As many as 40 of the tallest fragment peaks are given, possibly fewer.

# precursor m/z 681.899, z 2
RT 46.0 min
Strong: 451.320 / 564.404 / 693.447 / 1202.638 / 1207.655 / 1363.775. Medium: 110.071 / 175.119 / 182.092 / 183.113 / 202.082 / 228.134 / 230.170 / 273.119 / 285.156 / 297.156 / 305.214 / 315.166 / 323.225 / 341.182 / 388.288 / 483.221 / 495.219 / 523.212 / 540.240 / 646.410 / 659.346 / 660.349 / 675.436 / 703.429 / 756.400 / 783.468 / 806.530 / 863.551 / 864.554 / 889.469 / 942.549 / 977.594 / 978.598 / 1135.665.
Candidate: INSANGLEIK[TMTpro]
Match probability: 99%
Modified residues: a TMTpro tag on K10
Molecular formula: C53[13C]7H104N14[15N]2O19
Monoisotopic mass: 1361.7839 Da
Intensity explained: 57%
Cleavages seen: 8 of 9
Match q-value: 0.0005
Taxon: Rattus norvegicus
Residues whose order the peaks leave open: I1-N2
Matched peaks: 451.320 y1, 564.404 y2, 693.447 y3, 806.530 y4, 863.551 y5, 977.594 y6, 1135.665 y8, 228.134 b2, 315.166 b3, 675.436 y3-H2O, 297.156 b3-H2O, 483.221 b5-NH3, 540.240 b6-NH3, 202.082 internal NS, 273.119 internal NSA, 285.156 internal NGL, 305.214 cleaved tag

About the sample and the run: The sample was obtained from Rattus norvegicus. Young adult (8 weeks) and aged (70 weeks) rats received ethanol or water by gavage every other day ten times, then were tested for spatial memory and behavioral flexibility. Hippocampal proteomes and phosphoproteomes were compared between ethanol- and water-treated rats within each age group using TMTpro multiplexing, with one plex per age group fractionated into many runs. Experimental condition: material: hippocampus; time: young adult (8 weeks old at start); tmt mix: ethanol gavage and water gavage rats; fraction: 19. Protein cleavage by trypsin. MS used: Q Exactive HF.